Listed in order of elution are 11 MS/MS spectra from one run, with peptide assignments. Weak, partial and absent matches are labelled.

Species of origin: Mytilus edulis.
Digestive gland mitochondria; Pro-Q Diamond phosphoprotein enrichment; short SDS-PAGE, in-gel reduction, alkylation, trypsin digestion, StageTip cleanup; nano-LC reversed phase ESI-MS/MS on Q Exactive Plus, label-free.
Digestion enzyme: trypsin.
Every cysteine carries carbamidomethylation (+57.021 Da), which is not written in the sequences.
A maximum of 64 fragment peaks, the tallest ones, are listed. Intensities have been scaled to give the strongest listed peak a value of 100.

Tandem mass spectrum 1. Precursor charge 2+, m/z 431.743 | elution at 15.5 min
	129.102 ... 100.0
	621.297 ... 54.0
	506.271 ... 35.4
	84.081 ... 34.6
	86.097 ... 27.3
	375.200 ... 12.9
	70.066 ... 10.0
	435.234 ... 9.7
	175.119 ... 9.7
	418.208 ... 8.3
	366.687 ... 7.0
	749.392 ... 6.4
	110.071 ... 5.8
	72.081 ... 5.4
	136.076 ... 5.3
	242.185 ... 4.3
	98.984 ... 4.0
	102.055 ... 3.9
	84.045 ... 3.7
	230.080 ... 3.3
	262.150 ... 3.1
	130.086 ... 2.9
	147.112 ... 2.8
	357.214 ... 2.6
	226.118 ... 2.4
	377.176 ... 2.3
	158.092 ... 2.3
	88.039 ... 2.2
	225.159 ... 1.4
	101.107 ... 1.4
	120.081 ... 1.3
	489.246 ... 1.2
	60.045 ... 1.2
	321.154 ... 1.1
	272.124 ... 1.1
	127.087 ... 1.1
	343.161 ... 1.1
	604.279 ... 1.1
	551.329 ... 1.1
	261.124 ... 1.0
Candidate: LKDAPYR
P(correct): 90%
Not ruled out: -
Mods: none | Formula: C39H63N11O11 | From protein: long-chain-fatty-acid--CoA ligase (MEDL_19201, A0A8S3R9D1) | Location: 391-397 | Observed mass: 861.471 Da
What each peak is:
m/z 175.12: y1
m/z 435.23: y3
m/z 506.27: y4
m/z 621.30: y5
m/z 749.39: y6
m/z 375.20: y6²⁺
m/z 242.19: b2
m/z 357.21: b3
m/z 158.09: y1-NH3
m/z 321.15: y2-NH3
m/z 418.21: y3-NH3
m/z 489.25: y4-NH3
m/z 366.69: y6-NH3²⁺
m/z 225.16: b2-NH3
m/z 261.12: int PY
m/z 70.07: P immonium
m/z 84.08: K-NH3 immonium
m/z 86.10: L/I immonium
m/z 88.04: D immonium
m/z 101.11: K immonium
m/z 136.08: Y immonium

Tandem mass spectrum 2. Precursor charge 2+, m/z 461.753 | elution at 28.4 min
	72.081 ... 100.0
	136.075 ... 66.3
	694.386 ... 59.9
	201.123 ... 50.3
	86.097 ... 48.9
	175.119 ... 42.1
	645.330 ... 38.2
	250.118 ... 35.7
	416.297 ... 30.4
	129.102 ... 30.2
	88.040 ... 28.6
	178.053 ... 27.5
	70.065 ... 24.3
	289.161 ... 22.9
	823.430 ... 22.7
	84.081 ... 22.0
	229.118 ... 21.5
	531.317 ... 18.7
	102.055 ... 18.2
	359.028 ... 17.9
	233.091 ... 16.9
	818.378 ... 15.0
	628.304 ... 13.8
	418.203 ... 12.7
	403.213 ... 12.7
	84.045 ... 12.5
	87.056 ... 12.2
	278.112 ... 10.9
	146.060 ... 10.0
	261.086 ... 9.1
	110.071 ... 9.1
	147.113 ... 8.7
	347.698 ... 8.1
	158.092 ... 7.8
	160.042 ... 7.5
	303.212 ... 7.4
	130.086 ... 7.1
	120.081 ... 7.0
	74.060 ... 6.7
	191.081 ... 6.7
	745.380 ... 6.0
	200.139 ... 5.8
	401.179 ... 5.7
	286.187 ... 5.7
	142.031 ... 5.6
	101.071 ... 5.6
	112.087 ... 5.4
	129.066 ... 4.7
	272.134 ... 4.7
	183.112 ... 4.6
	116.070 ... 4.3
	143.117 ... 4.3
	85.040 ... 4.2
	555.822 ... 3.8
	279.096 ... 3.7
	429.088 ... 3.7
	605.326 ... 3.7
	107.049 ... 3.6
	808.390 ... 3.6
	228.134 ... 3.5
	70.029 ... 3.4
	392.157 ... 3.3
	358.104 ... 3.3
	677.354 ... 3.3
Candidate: VEYDIKR
P(correct): 99%
Not ruled out: -
Mods: none | Formula: C41H67N11O13 | From protein: Calcium uniporter protein (MEDL_48764, A0A8S3TRA9) | Location: 201-207 | Observed mass: 921.491 Da
What each peak is:
m/z 175.12: y1
m/z 303.21: y2
m/z 416.30: y3
m/z 694.39: y5
m/z 347.70: y5²⁺
m/z 823.43: y6
m/z 229.12: b2
m/z 158.09: y1-NH3
m/z 286.19: y2-NH3
m/z 677.35: y5-NH3
m/z 403.21: y6-H2O²⁺
m/z 201.12: a2
m/z 279.10: int YD
m/z 72.08: V immonium
m/z 84.05: E-H2O immonium
m/z 84.08: K-NH3 immonium
m/z 86.10: L/I immonium
m/z 88.04: D immonium
m/z 102.06: E immonium
m/z 112.09: R-NH3 immonium
m/z 136.08: Y immonium

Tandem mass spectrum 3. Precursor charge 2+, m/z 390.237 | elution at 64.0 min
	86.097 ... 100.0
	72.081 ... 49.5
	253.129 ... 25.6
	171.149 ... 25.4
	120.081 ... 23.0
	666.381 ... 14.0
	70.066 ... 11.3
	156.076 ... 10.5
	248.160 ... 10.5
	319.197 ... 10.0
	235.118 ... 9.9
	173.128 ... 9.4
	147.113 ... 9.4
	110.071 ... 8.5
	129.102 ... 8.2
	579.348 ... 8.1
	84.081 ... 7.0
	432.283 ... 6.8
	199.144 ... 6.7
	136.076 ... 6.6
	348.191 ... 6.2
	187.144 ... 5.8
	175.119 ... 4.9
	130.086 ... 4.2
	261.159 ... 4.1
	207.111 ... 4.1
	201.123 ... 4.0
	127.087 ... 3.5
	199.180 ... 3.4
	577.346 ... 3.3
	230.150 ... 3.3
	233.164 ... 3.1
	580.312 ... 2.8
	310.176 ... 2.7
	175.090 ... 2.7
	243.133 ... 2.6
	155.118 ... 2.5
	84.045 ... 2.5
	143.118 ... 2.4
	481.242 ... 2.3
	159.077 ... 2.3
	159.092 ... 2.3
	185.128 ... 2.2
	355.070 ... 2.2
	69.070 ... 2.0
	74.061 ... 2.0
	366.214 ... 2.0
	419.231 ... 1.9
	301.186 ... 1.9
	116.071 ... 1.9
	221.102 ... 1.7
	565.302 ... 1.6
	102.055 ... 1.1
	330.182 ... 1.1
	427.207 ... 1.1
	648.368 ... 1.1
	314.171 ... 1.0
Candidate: LSFLATK
P(correct): 99%
Not ruled out: -
Mods: none | Formula: C37H62N8O10 | Observed mass: 778.459 Da
What each peak is:
m/z 147.11: y1
m/z 248.16: y2
m/z 319.20: y3
m/z 432.28: y4
m/z 579.35: y5
m/z 666.38: y6
m/z 201.12: b2
m/z 348.19: b3
m/z 129.10: y1-H2O
m/z 130.09: y1-NH3
m/z 230.15: y2-H2O
m/z 301.19: y3-H2O
m/z 648.37: y6-H2O
m/z 330.18: b3-H2O
m/z 173.13: a2
m/z 185.13: int LA
m/z 233.16: int FL-CO
m/z 261.16: int FL
m/z 419.23: int SFLA
m/z 74.06: T immonium
m/z 84.08: K-NH3 immonium
m/z 86.10: L/I immonium
m/z 120.08: F immonium

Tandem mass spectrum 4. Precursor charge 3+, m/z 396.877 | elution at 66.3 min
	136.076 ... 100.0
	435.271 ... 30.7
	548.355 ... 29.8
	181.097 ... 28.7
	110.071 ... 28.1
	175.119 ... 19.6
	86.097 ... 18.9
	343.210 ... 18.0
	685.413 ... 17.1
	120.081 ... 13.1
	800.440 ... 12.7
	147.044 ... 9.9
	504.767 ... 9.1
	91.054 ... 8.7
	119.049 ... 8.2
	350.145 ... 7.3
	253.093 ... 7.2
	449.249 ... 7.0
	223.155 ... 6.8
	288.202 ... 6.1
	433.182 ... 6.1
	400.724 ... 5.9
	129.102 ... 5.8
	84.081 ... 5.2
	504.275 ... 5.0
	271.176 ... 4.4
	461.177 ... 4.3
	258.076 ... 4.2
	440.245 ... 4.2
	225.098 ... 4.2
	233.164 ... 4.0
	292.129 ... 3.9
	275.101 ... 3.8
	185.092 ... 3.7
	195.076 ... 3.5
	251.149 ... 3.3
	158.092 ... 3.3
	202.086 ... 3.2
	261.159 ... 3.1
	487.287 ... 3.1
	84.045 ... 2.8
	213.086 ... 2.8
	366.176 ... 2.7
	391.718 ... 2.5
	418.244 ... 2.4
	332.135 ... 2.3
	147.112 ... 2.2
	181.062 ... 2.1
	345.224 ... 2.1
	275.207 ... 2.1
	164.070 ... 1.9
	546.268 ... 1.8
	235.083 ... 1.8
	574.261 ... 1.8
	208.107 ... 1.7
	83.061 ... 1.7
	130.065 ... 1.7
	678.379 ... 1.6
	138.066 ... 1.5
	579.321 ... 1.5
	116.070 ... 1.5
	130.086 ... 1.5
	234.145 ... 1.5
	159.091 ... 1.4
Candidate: YQPDHIFLR
P(correct): 99%
Not ruled out: -
Mods: none | Formula: C56H81N15O14 | Observed mass: 1187.609 Da
What each peak is:
m/z 175.12: y1
m/z 288.20: y2
m/z 435.27: y3
m/z 548.36: y4
m/z 685.41: y5
m/z 343.21: y5²⁺
m/z 800.44: y6
m/z 400.72: y6²⁺
m/z 449.25: y7²⁺
m/z 292.13: b2
m/z 158.09: y1-NH3
m/z 271.18: y2-NH3
m/z 418.24: y3-NH3
m/z 391.72: y6-H2O²⁺
m/z 440.25: y7-H2O²⁺
m/z 504.28: y8-H2O²⁺
m/z 504.77: y8-NH3²⁺
m/z 275.10: b2-NH3
m/z 185.09: int PD-CO
m/z 213.09: int PD
m/z 223.16: int HI-CO
m/z 225.10: int DH-CO
m/z 233.16: int IF-CO
m/z 251.15: int HI
m/z 253.09: int DH
m/z 261.16: int IF
m/z 350.15: int PDH
m/z 366.18: int DHI
m/z 84.05: Q-NH3 immonium
m/z 86.10: L/I immonium
m/z 110.07: H immonium
m/z 120.08: F immonium
m/z 136.08: Y immonium

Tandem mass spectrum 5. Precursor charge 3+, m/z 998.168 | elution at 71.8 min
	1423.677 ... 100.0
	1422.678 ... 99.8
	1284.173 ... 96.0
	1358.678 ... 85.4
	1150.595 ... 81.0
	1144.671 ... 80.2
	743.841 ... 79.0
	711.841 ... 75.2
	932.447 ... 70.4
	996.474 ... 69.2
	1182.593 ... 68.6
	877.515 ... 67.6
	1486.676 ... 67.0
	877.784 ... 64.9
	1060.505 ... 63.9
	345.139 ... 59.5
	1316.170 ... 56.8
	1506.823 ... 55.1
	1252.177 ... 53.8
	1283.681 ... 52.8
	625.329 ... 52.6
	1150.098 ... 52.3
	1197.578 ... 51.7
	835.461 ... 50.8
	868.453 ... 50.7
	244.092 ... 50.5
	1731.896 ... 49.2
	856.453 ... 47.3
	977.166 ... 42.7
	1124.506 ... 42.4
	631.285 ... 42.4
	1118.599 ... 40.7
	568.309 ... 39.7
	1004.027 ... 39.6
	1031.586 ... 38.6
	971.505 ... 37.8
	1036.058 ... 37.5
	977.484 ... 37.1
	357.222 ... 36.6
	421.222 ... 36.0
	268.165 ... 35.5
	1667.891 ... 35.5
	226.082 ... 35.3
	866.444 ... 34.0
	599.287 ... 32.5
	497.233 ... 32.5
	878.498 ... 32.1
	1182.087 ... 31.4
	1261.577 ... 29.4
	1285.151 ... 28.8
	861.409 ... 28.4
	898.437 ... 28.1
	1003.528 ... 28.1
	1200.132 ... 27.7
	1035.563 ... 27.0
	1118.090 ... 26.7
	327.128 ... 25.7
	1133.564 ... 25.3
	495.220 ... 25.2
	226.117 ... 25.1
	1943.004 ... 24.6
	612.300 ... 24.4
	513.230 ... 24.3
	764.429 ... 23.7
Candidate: no confident match
Observed mass: 2991.482 Da

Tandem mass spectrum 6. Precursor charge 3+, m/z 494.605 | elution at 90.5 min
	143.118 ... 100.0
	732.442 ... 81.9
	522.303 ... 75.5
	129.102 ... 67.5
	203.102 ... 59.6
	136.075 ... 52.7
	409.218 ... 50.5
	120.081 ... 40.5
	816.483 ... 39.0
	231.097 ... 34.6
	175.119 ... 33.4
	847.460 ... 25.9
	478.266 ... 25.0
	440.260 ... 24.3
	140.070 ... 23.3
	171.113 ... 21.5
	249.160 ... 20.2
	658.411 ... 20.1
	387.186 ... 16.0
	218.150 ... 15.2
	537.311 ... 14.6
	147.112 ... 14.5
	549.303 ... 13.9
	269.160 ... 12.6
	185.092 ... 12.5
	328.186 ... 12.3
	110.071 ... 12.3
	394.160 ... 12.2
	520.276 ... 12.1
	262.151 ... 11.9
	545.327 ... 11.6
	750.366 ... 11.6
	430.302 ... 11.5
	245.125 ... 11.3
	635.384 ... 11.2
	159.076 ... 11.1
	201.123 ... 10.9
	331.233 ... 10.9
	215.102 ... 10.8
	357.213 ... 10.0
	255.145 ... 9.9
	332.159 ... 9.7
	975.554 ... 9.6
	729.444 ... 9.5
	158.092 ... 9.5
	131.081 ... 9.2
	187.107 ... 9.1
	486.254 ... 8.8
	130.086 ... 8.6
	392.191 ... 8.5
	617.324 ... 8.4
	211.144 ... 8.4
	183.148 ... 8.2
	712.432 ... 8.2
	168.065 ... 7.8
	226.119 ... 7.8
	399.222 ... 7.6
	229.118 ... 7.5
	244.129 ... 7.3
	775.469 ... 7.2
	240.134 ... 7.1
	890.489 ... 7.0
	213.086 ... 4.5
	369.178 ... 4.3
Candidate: TEYLKDPLLFSR
P(correct): 99%
Not ruled out: -
Mods: none | Formula: C69H108N16O20 | From protein: RP-S18 (MEDL_33560, A0A8S3STZ8) | Location: 160-171 | Observed mass: 1480.793 Da
What each peak is:
m/z 175.12: y1
m/z 262.15: y2
m/z 409.22: y3
m/z 522.30: y4
m/z 635.38: y5
m/z 732.44: y6
m/z 847.46: y7
m/z 975.55: y8
m/z 231.10: b2
m/z 394.16: b3
m/z 750.37: b6
m/z 158.09: y1-NH3
m/z 245.13: y2-NH3
m/z 392.19: y3-NH3
m/z 213.09: b2-H2O
m/z 617.32: b5-H2O
m/z 203.10: a2
m/z 183.15: int PL-CO
m/z 211.14: int PL
m/z 244.13: int KD
m/z 357.21: int LKD
m/z 520.28: int YLKD
m/z 120.08: F immonium
m/z 136.08: Y immonium

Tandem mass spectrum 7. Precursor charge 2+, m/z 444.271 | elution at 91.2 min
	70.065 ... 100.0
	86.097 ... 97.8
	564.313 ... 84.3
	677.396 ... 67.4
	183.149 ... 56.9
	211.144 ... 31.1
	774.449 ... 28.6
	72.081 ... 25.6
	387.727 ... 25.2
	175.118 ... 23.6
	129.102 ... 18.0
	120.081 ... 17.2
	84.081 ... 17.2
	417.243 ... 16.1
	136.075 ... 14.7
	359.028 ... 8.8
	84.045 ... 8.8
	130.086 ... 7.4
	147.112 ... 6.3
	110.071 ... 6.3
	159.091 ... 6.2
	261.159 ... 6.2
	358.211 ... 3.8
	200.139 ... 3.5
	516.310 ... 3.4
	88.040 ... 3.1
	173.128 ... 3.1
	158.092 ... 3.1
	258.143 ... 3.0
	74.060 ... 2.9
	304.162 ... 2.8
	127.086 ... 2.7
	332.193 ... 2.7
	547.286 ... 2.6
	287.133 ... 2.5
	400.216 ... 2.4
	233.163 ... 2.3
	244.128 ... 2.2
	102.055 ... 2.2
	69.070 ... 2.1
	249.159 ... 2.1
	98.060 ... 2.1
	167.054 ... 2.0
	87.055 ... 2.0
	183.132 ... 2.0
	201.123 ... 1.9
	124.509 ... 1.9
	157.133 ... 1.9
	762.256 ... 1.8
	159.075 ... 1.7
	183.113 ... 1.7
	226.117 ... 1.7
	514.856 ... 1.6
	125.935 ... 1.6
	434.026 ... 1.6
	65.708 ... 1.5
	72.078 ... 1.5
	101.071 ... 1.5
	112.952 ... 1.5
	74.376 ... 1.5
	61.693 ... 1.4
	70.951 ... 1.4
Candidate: LPIFLER
P(correct): 80%
Not ruled out: LPLFLER - 15%
The sequence fits with Ile and with Leu.
Observed mass: 886.527 Da
What each peak is, assuming the first:
m/z 175.12: y1
m/z 304.16: y2
m/z 417.24: y3
m/z 564.31: y4
m/z 677.40: y5
m/z 774.45: y6
m/z 387.73: y6²⁺
m/z 211.14: b2
m/z 158.09: y1-NH3
m/z 287.13: y2-NH3
m/z 400.22: y3-NH3
m/z 547.29: y4-NH3
m/z 183.15: a2
m/z 233.16: int IF-CO
m/z 261.16: int IF
m/z 358.21: int PIF
m/z 70.07: P immonium
m/z 84.05: E-H2O immonium
m/z 86.10: L/I immonium
m/z 102.06: E immonium
m/z 120.08: F immonium

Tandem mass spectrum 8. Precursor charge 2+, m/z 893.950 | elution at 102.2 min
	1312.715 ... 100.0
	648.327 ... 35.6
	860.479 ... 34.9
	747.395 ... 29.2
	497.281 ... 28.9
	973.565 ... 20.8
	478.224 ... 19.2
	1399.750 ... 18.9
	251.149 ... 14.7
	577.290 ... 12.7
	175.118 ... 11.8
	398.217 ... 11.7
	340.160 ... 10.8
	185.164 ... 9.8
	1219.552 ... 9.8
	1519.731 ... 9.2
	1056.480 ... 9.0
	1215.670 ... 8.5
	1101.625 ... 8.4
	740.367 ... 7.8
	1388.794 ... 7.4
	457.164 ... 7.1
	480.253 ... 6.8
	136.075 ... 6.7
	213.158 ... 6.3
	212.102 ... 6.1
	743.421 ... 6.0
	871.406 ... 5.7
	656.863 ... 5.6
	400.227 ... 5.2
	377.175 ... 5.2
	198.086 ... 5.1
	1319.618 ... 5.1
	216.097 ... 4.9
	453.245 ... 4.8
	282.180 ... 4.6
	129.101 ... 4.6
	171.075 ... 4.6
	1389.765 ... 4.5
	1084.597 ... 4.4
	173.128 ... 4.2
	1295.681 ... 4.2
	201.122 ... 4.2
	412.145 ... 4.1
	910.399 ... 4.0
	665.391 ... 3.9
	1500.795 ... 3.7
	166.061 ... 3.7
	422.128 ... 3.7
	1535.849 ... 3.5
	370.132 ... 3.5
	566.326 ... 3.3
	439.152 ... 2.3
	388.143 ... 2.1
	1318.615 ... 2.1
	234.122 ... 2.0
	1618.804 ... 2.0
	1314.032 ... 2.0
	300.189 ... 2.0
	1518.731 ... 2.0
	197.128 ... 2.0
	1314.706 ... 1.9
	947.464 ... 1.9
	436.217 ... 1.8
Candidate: unknown
Observed mass: 1785.885 Da
Several fragments fit a peptide of similar m/z: VISLTDDTSKVSLVYGQMNEPPGAR (3+), giving y1 175.12, b2 213.16, b3 300.19, y4 400.23, y5 497.28, y7 740.37, y8 871.41, y11 1219.55, y12 1318.62, y14 1518.73

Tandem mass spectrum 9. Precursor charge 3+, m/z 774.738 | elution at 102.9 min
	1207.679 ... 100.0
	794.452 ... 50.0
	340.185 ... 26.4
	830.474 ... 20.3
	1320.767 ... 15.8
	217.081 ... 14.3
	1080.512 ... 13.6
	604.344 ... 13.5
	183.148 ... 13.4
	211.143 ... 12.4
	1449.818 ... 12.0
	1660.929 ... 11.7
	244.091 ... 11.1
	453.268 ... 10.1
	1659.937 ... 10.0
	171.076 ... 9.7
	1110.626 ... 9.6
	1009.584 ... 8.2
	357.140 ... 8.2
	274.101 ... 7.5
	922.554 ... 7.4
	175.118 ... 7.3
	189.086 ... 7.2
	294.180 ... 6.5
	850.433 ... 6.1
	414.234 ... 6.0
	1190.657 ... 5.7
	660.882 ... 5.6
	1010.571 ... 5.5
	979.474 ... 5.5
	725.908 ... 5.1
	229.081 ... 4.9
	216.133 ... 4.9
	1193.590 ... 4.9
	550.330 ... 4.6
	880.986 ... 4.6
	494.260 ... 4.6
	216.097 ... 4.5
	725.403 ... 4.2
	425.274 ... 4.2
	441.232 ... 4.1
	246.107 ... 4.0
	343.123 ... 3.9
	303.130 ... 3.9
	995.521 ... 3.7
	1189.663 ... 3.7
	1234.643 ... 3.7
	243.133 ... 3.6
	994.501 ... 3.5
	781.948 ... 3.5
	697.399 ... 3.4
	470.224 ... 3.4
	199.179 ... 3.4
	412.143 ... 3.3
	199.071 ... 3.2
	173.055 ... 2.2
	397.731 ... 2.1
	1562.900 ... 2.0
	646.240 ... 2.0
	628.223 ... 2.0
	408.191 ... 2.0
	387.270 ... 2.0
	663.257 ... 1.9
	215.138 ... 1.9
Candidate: TDGSSNTPIELPTSKPFYLVR
P(correct): 99%
Not ruled out: -
Mods: none | Formula: C104H164N26O34 | From protein: Apextrin C-terminal domain-containing protein (MEDL_66263, A0A8S3VEZ4) | Location: 151-171 | Observed mass: 2321.192 Da
What each peak is:
m/z 175.12: y1
m/z 387.27: y3
m/z 550.33: y4
m/z 697.40: y5
m/z 794.45: y6
m/z 397.73: y6²⁺
m/z 922.55: y7
m/z 1009.58: y8
m/z 1110.63: y9
m/z 1207.68: y10
m/z 604.34: y10²⁺
m/z 1320.77: y11
m/z 660.88: y11²⁺
m/z 1449.82: y12
m/z 725.40: y12²⁺
m/z 1562.90: y13
m/z 781.95: y13²⁺
m/z 1659.94: y14
m/z 830.47: y14²⁺
m/z 880.99: y15²⁺
m/z 217.08: b2
m/z 274.10: b3
m/z 663.26: b7
m/z 453.27: y7-NH3²⁺
m/z 1189.66: y10-H2O
m/z 1190.66: y10-NH3
m/z 199.07: b2-H2O
m/z 343.12: b4-H2O
m/z 646.24: b7-NH3
m/z 189.09: a2
m/z 246.11: a3
m/z 173.06: int DG
m/z 183.15: int PI-CO
m/z 211.14: int PI
m/z 215.14: int IE-CO
m/z 216.10: int NT
m/z 216.13: int SK
m/z 243.13: int IE
m/z 303.13: int SNT
m/z 340.19: int PIE
m/z 408.19: int PFY
m/z 414.23: int PTSK
m/z 441.23: int TPIE
m/z 725.91: y12²⁺+i
m/z 1660.93: y14+i

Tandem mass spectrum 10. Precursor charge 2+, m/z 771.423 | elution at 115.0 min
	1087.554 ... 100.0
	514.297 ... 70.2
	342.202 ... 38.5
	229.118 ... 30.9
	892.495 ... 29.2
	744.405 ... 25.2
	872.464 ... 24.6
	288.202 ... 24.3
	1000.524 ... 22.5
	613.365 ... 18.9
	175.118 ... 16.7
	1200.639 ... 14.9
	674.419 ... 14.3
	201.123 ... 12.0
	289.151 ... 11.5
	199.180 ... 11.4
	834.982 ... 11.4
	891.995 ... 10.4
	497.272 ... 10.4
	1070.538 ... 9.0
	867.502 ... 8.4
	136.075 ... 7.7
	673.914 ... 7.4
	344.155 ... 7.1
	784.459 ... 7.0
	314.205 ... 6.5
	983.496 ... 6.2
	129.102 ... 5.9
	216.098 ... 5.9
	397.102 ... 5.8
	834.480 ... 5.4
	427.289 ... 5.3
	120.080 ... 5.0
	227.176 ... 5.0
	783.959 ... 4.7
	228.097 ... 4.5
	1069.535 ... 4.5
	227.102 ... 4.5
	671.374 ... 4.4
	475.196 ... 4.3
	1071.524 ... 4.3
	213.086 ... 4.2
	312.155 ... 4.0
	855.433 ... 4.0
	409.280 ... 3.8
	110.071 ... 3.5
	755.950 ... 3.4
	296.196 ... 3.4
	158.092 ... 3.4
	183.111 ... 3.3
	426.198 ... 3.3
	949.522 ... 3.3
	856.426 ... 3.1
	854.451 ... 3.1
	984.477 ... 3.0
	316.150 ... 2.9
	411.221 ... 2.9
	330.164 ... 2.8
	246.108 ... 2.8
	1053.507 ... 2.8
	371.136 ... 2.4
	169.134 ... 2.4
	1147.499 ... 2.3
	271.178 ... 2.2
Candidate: LLDIGSCIIPQNAK
P(correct): 60%
Not ruled out: LLDISGCIIPQNAK - 5%
The order of two neighbouring residues is in doubt.
Observed mass: 1540.831 Da
What each peak is, assuming the first:
m/z 1087.55: y10
m/z 1200.64: y11
m/z 227.18: b2
m/z 342.20: b3
m/z 129.10: y1-H2O
m/z 201.12: y2-NH3
m/z 1069.54: y10-H2O
m/z 1070.54: y10-NH3
m/z 854.45: b8-H2O
m/z 199.18: a2
m/z 314.21: a3

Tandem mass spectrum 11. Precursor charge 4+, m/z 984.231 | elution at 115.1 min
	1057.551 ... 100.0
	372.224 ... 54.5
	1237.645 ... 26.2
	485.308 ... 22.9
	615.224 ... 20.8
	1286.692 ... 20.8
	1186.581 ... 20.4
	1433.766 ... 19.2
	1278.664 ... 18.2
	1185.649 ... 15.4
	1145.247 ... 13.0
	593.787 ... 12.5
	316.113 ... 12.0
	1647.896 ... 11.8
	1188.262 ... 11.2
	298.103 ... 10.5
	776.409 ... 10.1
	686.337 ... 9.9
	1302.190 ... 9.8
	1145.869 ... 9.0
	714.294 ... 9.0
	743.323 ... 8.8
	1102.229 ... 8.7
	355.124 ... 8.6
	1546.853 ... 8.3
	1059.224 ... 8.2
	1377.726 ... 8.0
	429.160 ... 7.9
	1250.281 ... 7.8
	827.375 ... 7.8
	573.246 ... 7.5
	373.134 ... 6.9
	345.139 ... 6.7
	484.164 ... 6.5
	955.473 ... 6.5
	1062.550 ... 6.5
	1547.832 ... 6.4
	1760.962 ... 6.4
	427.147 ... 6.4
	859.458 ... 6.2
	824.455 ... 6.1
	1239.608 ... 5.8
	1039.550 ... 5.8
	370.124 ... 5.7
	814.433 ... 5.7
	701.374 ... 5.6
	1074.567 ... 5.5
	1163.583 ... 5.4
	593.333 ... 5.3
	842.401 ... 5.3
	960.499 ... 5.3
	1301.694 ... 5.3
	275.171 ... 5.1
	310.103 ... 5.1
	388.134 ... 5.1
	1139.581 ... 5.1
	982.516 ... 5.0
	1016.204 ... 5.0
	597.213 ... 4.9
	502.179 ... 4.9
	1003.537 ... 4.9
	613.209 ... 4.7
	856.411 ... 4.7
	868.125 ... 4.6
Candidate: GEGEEEEETTQLKPSEDADVITLFTKPTGTTDLPAGK
P(correct): 90%
Not ruled out: -
Mods: none | Formula: C168H269N41O67 | From protein: Translocon-associated protein subunit alpha (MEDL_60177, A0A8S3V1R7) | Location: 49-85 | Observed mass: 3932.895 Da
What each peak is:
m/z 275.17: y3
m/z 372.22: y4
m/z 485.31: y5
m/z 701.37: y7
m/z 859.46: y9
m/z 960.50: y10
m/z 1057.55: y11
m/z 1185.65: y12
m/z 593.33: y12²⁺
m/z 1286.69: y13
m/z 1433.77: y14
m/z 1546.85: y15
m/z 1647.90: y16
m/z 824.46: y16²⁺
m/z 1760.96: y17
m/z 1237.65: y24²⁺
m/z 1301.69: y25²⁺
m/z 868.13: y25³⁺
m/z 373.13: b4
m/z 502.18: b5
m/z 1039.55: y11-H2O
m/z 355.12: b4-H2O
m/z 484.16: b5-H2O
m/z 613.21: b6-H2O
m/z 345.14: a4
m/z 298.10: int EGE-H2O
m/z 316.11: int EGE
m/z 370.12: int EEE-H2O
m/z 388.13: int EEE
m/z 429.16: int PSED
m/z 615.22: int PSEDAD
m/z 1302.19: y25²⁺+i
Likely co-fragmented peptide: ELEGYVGFANLPNQVYR (2+), giving y6 776.41, y8 1003.54, y9 1074.57, y11 1278.66, y12 1377.73